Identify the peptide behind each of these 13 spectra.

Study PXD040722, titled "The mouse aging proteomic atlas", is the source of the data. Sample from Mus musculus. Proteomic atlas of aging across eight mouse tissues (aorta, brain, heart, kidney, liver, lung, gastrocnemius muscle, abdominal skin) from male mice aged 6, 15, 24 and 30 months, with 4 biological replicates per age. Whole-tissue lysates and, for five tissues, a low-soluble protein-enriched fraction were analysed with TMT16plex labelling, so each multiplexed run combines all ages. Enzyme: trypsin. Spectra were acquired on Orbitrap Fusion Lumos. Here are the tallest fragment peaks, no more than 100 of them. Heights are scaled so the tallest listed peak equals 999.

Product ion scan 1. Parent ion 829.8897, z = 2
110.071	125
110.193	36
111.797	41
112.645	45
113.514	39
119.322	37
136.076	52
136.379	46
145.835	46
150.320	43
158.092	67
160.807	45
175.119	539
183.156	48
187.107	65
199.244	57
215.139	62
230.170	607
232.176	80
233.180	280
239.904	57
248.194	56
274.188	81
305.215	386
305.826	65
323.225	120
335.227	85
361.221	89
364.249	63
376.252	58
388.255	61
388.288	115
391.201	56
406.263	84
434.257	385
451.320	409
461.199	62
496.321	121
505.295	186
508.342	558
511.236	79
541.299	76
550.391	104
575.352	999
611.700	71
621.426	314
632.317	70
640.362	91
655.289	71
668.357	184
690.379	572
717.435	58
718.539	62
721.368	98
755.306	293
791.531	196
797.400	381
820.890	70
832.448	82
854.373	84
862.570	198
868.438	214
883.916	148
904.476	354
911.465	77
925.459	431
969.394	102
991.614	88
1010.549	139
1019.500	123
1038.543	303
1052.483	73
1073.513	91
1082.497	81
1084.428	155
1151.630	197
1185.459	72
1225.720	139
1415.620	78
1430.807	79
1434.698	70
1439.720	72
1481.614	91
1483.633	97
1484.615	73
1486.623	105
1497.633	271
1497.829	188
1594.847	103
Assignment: [+304.2071]-GC[+45.9877]EDVDDTLSVR (good, 90%)
Source protein: DIS3-like exonuclease 1 (Dis3l, Q8C0S1); Location: 481-492; Neutral mass: 1657.765 Da
Assigned peaks:
| m/z | ion |
|---|---|
| 575.352 | y5 |
| 690.379 | y6 |
| 175.119 | y1 |
| 305.215 | tag ion |
| 904.476 | y8 |
| 755.306 | b4 |
| 1084.428 | b7 |
| 1019.500 | y9 |
| 969.394 | b6 |
| 361.221 | y3 |
| 854.373 | b5 |
| 274.188 | y2 |
| 511.236 | b2 |
| 820.890 | prec-H2O²⁺ |
| 158.092 | y1-NH3 |

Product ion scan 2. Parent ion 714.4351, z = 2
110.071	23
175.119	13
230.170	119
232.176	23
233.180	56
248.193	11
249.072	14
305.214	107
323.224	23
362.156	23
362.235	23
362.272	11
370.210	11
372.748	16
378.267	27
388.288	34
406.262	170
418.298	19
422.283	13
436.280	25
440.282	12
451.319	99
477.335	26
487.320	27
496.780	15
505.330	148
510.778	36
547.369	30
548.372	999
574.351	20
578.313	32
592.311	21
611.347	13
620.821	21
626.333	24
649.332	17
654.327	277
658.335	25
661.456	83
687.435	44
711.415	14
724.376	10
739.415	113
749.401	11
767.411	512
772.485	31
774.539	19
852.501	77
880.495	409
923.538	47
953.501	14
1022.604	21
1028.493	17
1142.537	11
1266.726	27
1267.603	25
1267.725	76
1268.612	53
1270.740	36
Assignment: [+304.2071]-TVC[+45.9877]LIPK[+304.2071] (good, 90%)
Source protein: Glycine dehydrogenase (decarboxylating), mitochondrial (Gldc, Q91W43); Location: 647-653; Neutral mass: 1426.856 Da
Assigned peaks:
| m/z | ion |
|---|---|
| 548.372 | y2 |
| 767.411 | b4 |
| 880.495 | b5 |
| 654.327 | b3 |
| 406.262 | b1 |
| 505.330 | b2 |
| 739.415 | a4 |
| 305.214 | tag ion |
| 451.319 | y1 |
| 661.456 | y3 |
| 852.501 | a5 |
| 923.538 | y5 |
| 378.267 | a1 |
| 487.320 | b2-H2O |
| 477.335 | a2 |
| 626.333 | a3 |
| 362.156 | int VC[+45.9877]L |
| 1022.604 | y6 |
| 774.539 | y4 |
| 249.072 | int VC[+45.9877] |
| 749.401 | b4-H2O |

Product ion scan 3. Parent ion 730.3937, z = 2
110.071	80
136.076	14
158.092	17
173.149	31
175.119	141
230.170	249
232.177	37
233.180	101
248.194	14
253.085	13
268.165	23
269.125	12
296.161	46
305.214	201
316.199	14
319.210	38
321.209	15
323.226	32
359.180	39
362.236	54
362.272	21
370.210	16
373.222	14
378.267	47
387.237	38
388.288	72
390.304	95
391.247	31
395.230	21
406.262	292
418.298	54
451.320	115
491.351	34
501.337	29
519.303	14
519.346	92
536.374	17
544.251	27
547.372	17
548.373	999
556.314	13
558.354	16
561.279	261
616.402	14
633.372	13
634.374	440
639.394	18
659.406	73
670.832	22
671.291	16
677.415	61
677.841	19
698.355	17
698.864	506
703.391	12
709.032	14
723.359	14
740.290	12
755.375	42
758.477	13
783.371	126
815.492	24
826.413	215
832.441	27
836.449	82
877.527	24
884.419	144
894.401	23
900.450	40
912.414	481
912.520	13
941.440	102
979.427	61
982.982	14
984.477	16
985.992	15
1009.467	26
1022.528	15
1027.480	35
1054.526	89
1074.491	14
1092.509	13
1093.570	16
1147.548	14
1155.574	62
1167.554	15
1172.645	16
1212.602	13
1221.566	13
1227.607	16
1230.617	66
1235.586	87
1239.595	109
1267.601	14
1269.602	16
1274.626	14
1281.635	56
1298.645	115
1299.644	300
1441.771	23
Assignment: [+304.2071]-TLDC[+45.9877]EPK[+304.2071] (good, 90%)
Neutral mass: 1458.773 Da
Assigned peaks:
| m/z | ion |
|---|---|
| 548.373 | y2 |
| 912.414 | b5 |
| 634.374 | b3 |
| 406.262 | b1 |
| 826.413 | y4 |
| 305.214 | tag ion |
| 884.419 | a5 |
| 783.371 | b4 |
| 451.320 | y1 |
| 941.440 | y5 |
| 519.346 | b2 |
| 1054.526 | y6 |
| 659.406 | y3-H2O |
| 677.415 | y3 |
| 378.267 | a1 |
| 755.375 | a4 |
| 491.351 | a2 |
| 501.337 | b2-H2O |
| 1009.467 | b6 |
| 894.401 | b5-H2O |

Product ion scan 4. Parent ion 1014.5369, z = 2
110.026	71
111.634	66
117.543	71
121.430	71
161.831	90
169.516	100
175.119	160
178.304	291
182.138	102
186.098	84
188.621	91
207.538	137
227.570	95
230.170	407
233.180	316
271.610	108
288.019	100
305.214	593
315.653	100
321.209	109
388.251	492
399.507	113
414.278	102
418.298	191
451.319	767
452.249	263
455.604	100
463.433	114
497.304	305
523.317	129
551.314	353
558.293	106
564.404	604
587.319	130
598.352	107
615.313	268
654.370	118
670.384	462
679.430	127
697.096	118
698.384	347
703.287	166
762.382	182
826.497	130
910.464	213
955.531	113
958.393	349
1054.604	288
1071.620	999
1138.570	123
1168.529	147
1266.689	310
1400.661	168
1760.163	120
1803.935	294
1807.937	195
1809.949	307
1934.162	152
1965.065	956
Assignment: [TMTpro]-M[Oxidation]YFPDVEFDIK[TMTpro] (firm, 99%)
Source protein: AHNAK nucleoprotein (Ahnak, E9Q616); Location: 4868-4878; Neutral mass: 2027.059 Da
Assigned peaks:
| m/z | ion |
|---|---|
| 451.319 | y1 |
| 564.404 | y2 |
| 305.214 | tag ion |
| 551.314 | b2-CH4SO |
| 698.384 | y9-H2O²⁺ |
| 1266.689 | y8 |
| 1054.604 | y6 |
| 615.313 | b2 |
| 452.249 | b1 |
| 910.464 | b5-CH4SO |
| 762.382 | b3 |
| 1400.661 | b9-CH4SO |
| 587.319 | a2 |
| 826.497 | y4 |
| 679.430 | y3 |
| 1138.570 | b7-CH4SO |

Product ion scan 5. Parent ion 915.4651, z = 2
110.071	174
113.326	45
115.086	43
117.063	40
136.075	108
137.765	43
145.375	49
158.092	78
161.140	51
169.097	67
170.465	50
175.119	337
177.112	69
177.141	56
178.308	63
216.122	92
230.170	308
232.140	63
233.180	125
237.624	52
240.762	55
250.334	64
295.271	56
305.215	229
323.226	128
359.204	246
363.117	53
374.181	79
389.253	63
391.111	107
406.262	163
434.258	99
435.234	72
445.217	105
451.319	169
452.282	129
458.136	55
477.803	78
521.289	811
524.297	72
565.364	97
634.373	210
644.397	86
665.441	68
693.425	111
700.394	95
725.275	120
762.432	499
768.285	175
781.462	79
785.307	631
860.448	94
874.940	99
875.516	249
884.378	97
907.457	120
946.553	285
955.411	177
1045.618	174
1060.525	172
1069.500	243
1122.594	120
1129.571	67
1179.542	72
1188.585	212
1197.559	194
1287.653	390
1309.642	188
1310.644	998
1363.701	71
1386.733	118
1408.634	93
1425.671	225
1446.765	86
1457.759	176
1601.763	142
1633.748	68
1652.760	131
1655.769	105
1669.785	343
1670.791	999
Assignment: [+304.2071]-TDIQIAVPSGC[+45.9877]YGR (good, 90%)
Source protein: Deoxyuridine 5'-triphosphate nucleotidohydrolase (Dut, Q9CQ43); Location: 66-79; Neutral mass: 1828.916 Da
Assigned peaks:
| m/z | ion |
|---|---|
| 521.289 | b2 |
| 785.307 | y7 |
| 762.432 | b4 |
| 175.119 | y1 |
| 946.553 | b6 |
| 875.516 | b5 |
| 305.215 | tag ion |
| 634.373 | b3 |
| 1309.642 | y12 |
| 955.411 | y9 |
| 768.285 | y7-NH3 |
| 1045.618 | b7 |
| 406.262 | b1 |
| 136.075 | imm. Y |
| 391.111 | int PSGC[+45.9877] |
| 884.378 | y8 |
| 158.092 | y1-NH3 |
| 232.140 | y2 |

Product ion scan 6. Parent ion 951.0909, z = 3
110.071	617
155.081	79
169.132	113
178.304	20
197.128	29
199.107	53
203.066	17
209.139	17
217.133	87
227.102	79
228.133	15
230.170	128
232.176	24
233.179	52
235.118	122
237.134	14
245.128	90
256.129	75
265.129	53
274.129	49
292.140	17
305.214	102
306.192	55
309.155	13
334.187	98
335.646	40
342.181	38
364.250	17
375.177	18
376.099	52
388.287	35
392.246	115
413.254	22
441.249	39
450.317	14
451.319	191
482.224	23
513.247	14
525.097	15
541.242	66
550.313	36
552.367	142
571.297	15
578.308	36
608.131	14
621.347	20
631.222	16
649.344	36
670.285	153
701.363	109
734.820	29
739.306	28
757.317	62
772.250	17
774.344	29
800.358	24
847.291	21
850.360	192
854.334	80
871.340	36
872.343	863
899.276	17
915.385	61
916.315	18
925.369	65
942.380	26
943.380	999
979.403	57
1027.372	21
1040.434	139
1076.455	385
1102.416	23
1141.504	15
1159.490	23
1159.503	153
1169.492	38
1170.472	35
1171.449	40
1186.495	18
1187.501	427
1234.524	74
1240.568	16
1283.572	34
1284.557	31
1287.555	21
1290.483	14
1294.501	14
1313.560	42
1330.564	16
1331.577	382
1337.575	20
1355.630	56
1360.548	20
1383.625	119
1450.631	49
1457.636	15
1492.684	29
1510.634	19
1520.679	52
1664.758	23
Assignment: [+304.2071]-SC[+45.9877]ESDAPFPVHPGTPEC[+45.9877]C[+45.9877]TK[+304.2071] (good, 90%)
Source protein: Vitamin D-binding protein (Gc, P21614); Location: 95-114; Neutral mass: 2850.251 Da
Assigned peaks:
| m/z | ion |
|---|---|
| 943.380 | b6 |
| 872.343 | b5 |
| 110.071 | imm. H |
| 1187.501 | b8 |
| 1076.455 | y6 |
| 1331.577 | y9 |
| 850.360 | y4 |
| 451.319 | y1 |
| 1159.503 | a8 |
| 670.285 | b3 |
| 552.367 | y2 |
| 1040.434 | b7 |
| 235.118 | int HP |
| 1383.625 | b10 |
| 392.246 | b1 |
| 169.132 | int PV-CO |
| 701.363 | y3 |
| 305.214 | tag ion |
| 334.187 | int PVH |
| 245.128 | int PF |
| 217.133 | int PF-CO |
| 854.334 | b5-H2O |
| 227.102 | int PE |
| 155.081 | int PG |
| 256.129 | int PGT |
| 1234.524 | y8 |
| 541.242 | b2 |
| 925.369 | b6-H2O |
| 757.317 | b4 |
| 915.385 | a6 |
| 979.403 | y5 |
| 1355.630 | a10 |
| 199.107 | int TP |
| 1520.679 | b11 |
| 376.099 | int PEC[+45.9877] |
| 1450.631 | y10-H2O |
| 1313.560 | y9-H2O |
| 441.249 | int PFPV |
| 1169.492 | b8-H2O |
| 342.181 | y3-H2O²⁺ |
| 578.308 | int PFPVH |
| 1284.557 | b9 |
| 1492.684 | a11 |
| 734.820 | y10²⁺ |
| 197.128 | int PV |
| 739.306 | b4-H2O |
| 800.358 | b12-H2O²⁺ |
| 1159.490 | y7-H2O |
| 1664.758 | y12 |
| 482.224 | int PGTPE |
| 203.066 | int SD |
| 209.139 | int VH-CO |
| 364.250 | a1 |
| 292.140 | int HPG |
| 631.222 | int PGTPEC[+45.9877] |
| 525.097 | int PEC[+45.9877]C[+45.9877] |
| 237.134 | int VH |
| 513.247 | a2 |

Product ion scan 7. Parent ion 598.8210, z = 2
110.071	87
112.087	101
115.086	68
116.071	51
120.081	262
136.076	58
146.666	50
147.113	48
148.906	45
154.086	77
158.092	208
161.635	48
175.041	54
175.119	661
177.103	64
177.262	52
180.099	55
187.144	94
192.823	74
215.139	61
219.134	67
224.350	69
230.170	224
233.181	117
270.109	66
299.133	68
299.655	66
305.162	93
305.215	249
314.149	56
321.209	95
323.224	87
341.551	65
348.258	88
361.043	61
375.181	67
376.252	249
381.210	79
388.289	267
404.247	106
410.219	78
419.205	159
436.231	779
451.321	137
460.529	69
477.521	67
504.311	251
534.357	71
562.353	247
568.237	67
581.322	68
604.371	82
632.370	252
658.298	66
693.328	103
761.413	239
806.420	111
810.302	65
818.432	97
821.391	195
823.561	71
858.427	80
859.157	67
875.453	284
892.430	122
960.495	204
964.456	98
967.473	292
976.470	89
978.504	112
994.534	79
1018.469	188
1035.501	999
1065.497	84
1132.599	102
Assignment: [TMTpro]-AQQEGGFR (firm, 99%)
Source protein: ATP-dependent RNA helicase DHX29 (Dhx29, Q6PGC1); Location: 1147-1154; Neutral mass: 1195.627 Da
Assigned peaks:
| m/z | ion |
|---|---|
| 436.231 | y4 |
| 175.119 | y1 |
| 875.453 | b6 |
| 120.081 | imm. F |
| 632.370 | b3 |
| 504.311 | b2 |
| 376.252 | b1 |
| 305.215 | tag ion |
| 761.413 | b4 |
| 158.092 | y1-NH3 |
| 821.391 | y7 |
| 419.205 | y4-NH3 |
| 693.328 | y6 |
| 112.087 | imm. R-NH3 |
| 818.432 | b5 |
| 305.162 | y2-NH3 |
| 348.258 | a1 |
| 604.371 | a3 |
| 858.427 | b6-NH3 |

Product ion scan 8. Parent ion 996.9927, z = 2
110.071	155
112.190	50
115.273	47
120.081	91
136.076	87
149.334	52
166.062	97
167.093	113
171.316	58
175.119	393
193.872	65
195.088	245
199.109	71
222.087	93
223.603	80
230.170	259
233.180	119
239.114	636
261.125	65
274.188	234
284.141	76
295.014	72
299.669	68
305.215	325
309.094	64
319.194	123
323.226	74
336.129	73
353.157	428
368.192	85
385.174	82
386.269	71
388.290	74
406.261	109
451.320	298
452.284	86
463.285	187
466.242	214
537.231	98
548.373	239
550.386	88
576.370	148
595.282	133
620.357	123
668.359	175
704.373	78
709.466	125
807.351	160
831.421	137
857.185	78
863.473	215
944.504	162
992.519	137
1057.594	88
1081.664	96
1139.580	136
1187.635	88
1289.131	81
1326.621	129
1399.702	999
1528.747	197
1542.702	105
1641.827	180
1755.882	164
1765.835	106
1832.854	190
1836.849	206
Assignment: [+304.2071]-FSEYLLEC[+45.9877]PSAEVR (good, 90%)
Source protein: Ubiquitin carboxyl-terminal hydrolase 9X (Usp9x, P70398); Location: 2100-2113; Neutral mass: 1991.971 Da
Assigned peaks:
| m/z | ion |
|---|---|
| 175.119 | y1 |
| 305.215 | tag ion |
| 274.188 | y2 |
| 668.359 | b3 |
| 944.504 | b5 |
| 807.351 | y7 |
| 831.421 | b4 |
| 120.081 | imm. F |
| 1057.594 | b6 |
| 136.076 | imm. Y |
| 452.284 | b1 |

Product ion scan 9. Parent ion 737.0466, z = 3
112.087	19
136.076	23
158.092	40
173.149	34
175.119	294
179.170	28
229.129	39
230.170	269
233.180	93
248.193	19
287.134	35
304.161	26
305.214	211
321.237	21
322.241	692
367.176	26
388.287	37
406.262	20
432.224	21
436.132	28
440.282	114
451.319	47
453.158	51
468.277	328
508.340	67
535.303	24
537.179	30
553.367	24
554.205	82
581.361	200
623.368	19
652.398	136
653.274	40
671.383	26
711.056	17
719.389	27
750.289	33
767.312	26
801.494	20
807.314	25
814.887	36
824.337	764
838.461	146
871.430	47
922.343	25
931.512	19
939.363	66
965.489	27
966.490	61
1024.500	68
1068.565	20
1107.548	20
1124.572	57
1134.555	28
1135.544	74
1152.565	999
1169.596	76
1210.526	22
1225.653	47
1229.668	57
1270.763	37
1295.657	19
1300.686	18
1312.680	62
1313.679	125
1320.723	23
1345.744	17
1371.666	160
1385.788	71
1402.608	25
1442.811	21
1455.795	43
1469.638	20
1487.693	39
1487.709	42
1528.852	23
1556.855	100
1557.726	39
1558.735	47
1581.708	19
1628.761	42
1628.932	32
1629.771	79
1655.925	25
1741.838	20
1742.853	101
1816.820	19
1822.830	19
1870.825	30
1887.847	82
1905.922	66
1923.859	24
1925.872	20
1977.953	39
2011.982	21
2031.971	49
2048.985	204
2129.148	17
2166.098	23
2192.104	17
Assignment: [+304.2071]-YLAADK[+304.2071]DGNVTC[+45.9877]ER (good, 90%)
Source protein: Fascin (Fscn1, Q61553); Location: 69-82; Neutral mass: 2208.118 Da
Assigned peaks:
| m/z | ion |
|---|---|
| 824.337 | y7 |
| 468.277 | b1 |
| 175.119 | y1 |
| 305.214 | tag ion |
| 581.361 | b2 |
| 1371.666 | y9 |
| 838.461 | b5 |
| 652.398 | b3 |
| 440.282 | a1 |
| 1556.855 | b9 |
| 554.205 | y4 |
| 1629.771 | y12+i |
| 1385.788 | b7 |
| 939.363 | y8 |
| 453.158 | y3 |
| 1558.735 | y11+i |
| 871.430 | y13²⁺ |
| 1628.761 | y12 |
| 158.092 | y1-NH3 |
| 653.274 | y5 |
| 1557.726 | y11 |
| 1270.763 | b6 |
| 814.887 | y12²⁺ |
| 287.134 | y2-NH3 |
| 750.289 | y6-NH3 |
| 537.179 | y4-NH3 |
| 436.132 | y3-NH3 |
| 767.312 | y6 |
| 304.161 | y2 |
| 807.314 | y7-NH3 |
| 922.343 | y8-NH3 |
| 1655.925 | b10 |
| 553.367 | a2 |
| 1528.852 | a9 |
| 136.076 | imm. Y |
| 1442.811 | b8 |
| 1741.838 | y13 |
| 112.087 | imm. R-NH3 |

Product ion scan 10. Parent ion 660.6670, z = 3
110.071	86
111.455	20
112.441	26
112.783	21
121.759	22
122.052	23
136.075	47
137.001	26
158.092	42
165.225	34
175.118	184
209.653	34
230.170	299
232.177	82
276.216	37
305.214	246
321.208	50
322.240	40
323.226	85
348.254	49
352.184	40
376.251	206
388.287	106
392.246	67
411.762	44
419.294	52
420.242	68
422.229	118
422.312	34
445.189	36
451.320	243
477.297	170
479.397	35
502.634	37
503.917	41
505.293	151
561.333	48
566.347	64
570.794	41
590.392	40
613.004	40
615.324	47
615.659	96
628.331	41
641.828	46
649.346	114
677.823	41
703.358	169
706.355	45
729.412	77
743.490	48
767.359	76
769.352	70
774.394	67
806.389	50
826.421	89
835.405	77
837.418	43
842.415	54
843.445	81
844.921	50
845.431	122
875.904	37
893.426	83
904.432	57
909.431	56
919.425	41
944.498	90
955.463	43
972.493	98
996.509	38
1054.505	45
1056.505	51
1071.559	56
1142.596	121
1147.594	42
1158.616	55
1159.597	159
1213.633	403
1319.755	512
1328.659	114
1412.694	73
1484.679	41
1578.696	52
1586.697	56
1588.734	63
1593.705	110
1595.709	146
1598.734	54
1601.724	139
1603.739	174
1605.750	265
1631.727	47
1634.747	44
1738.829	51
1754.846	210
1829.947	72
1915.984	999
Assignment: [+304.2071]-AEM[+15.9949]DAAVESC[+45.9877]K[+304.2071]R (good, 90%)
Source protein: Methylmalonate-semialdehyde/malonate-semialdehyde dehydrogenase [acylating], mitochondrial (Aldh6a1, Q9EQ20); Location: 77-88; Neutral mass: 1978.979 Da
Assigned peaks:
| m/z | ion |
|---|---|
| 1213.633 | y8 |
| 305.214 | tag ion |
| 376.251 | b1 |
| 175.118 | y1 |
| 477.297 | a2 |
| 703.358 | b4-CH4SO |
| 505.293 | b2 |
| 845.431 | b6-CH4SO |
| 1142.596 | y7 |
| 422.229 | y4²⁺ |
| 1328.659 | y9 |
| 972.493 | y5 |
| 944.498 | b7-CH4SO |
| 826.421 | y4-NH3 |
| 843.445 | y4 |
| 767.359 | b4 |
| 774.394 | b5-CH4SO |
| 1071.559 | y6 |
| 909.431 | b6 |
| 348.254 | a1 |
| 955.463 | y5-NH3 |
| 158.092 | y1-NH3 |
| 590.392 | y2-NH3 |

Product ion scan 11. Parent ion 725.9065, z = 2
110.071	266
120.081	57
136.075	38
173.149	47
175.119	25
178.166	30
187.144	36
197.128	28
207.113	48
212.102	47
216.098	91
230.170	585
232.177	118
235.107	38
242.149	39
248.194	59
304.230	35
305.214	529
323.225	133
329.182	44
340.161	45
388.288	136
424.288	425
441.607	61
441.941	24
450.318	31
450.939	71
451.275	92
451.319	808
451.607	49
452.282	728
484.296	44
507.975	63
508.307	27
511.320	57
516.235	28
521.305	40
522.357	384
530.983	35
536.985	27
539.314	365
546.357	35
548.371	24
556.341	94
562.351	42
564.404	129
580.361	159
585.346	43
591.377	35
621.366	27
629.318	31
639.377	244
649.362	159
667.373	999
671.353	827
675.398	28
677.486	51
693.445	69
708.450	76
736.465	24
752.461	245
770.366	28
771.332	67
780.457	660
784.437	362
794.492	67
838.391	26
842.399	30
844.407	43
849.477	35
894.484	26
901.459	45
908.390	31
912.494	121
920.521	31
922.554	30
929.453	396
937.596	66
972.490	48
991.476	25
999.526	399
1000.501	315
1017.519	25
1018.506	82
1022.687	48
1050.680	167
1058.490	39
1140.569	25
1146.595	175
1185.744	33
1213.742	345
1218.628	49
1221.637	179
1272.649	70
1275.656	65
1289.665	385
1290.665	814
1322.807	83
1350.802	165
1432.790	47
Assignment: [+304.2071]-FSQIC[+45.9877]AK[+304.2071] (good, 90%)
Source protein: ATP synthase F(1) complex subunit epsilon, mitochondrial (Atp5f1e, P56382); Location: 15-21; Neutral mass: 1449.798 Da
Assigned peaks:
| m/z | ion |
|---|---|
| 667.373 | b3 |
| 671.353 | y3 |
| 451.319 | y1 |
| 452.282 | b1 |
| 780.457 | b4 |
| 305.214 | tag ion |
| 424.288 | a1 |
| 999.526 | y6 |
| 929.453 | b5 |
| 522.357 | y2 |
| 539.314 | b2 |
| 784.437 | y4 |
| 752.461 | a4 |
| 639.377 | a3 |
| 649.362 | b3-H2O |
| 912.494 | y5 |
| 216.098 | int SQ |
| 120.081 | imm. F |
| 511.320 | a2 |
| 901.459 | a5 |
| 329.182 | int SQI |
| 521.305 | b2-H2O |
| 242.149 | int QI |

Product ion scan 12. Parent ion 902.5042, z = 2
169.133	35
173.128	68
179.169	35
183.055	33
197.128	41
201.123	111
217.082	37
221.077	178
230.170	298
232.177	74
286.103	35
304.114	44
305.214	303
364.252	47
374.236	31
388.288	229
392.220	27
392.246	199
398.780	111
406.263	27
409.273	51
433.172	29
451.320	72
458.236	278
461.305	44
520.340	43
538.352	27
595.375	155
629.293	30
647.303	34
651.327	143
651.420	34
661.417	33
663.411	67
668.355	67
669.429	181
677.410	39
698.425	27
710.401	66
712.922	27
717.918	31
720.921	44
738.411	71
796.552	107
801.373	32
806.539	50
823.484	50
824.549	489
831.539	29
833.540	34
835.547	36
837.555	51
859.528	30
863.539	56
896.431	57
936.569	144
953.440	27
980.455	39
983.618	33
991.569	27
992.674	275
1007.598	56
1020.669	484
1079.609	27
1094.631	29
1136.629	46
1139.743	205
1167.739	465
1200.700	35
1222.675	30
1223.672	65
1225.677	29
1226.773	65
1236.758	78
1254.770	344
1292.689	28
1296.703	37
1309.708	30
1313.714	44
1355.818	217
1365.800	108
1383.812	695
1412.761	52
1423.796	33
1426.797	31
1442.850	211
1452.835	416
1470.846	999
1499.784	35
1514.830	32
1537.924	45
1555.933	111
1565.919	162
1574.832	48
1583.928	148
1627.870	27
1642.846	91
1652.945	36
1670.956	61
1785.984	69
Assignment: [TMTpro]-SK[TMTpro]PVFSESLSD (firm, 99%)
Source protein: Mitochondrial import inner membrane translocase subunit Tim8 A (Timm8a1, Q9WVA2); Location: 87-97; Neutral mass: 1802.994 Da
Assigned peaks:
| m/z | ion |
|---|---|
| 1470.846 | b8 |
| 1383.812 | b7 |
| 824.549 | b2 |
| 1020.669 | b4 |
| 1167.739 | b5 |
| 1452.835 | b8-H2O |
| 1254.770 | b6 |
| 305.214 | tag ion |
| 992.674 | a4 |
| 1355.818 | a7 |
| 1442.850 | a8 |
| 1139.743 | a5 |
| 392.246 | b1 |
| 221.077 | y2 |
| 1565.919 | b9-H2O |
| 1583.928 | b9 |
| 1555.933 | a9 |
| 201.123 | int SL |
| 1365.800 | b7-H2O |
| 796.552 | a2 |
| 1236.758 | b6-H2O |
| 173.128 | int SL-CO |
| 1226.773 | a6 |
| 1670.956 | b10 |
| 1412.761 | y10 |
| 806.539 | b2-H2O |
| 364.252 | a1 |
| 304.114 | int SES |
| 197.128 | int PV |
| 980.455 | y9 |
| 217.082 | int SE |
| 1652.945 | b10-H2O |
| 286.103 | int SES-H2O |
| 169.133 | int PV-CO |
| 647.303 | int PVFSES |

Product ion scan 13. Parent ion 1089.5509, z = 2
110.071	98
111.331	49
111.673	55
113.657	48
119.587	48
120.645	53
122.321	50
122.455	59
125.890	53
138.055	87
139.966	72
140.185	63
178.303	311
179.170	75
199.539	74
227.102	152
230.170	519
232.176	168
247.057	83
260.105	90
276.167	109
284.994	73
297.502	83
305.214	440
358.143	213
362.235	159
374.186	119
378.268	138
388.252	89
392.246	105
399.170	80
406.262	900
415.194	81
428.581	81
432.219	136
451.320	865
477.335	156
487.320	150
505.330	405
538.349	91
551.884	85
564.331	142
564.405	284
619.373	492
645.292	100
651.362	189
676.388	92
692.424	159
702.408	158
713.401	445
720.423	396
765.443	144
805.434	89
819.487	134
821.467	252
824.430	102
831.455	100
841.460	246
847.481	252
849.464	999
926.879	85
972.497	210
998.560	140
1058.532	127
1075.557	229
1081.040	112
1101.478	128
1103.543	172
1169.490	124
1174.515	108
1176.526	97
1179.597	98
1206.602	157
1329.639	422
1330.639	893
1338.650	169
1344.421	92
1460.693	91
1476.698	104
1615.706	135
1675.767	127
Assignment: [+304.2071]-TVNTEPEMMQC[+45.9877]LK[+304.2071] (good, 90%)
Source protein: Kinesin-like protein KIF21A (Kif21a, Q9QXL2); Location: 194-206; Neutral mass: 2177.087 Da
Assigned peaks:
| m/z | ion |
|---|---|
| 849.464 | b5 |
| 406.262 | b1 |
| 451.320 | y1 |
| 619.373 | b3 |
| 713.401 | y3 |
| 305.214 | tag ion |
| 1329.639 | y8 |
| 505.330 | b2 |
| 720.423 | b4 |
| 564.405 | y2 |
| 821.467 | a5 |
| 841.460 | y4 |
| 1075.557 | b7 |
| 358.143 | int PEM |
| 972.497 | y5 |
| 1103.543 | y6 |
| 692.424 | a4 |
| 702.408 | b4-H2O |
| 1206.602 | b8 |
| 477.335 | a2 |
| 227.102 | int EP |
| 487.320 | b2-H2O |
| 378.268 | a1 |
| 1058.532 | b7-NH3 |
| 1081.040 | prec-NH3²⁺ |
| 824.430 | y4-NH3 |
| 831.455 | b5-H2O |
| 260.105 | int MQ |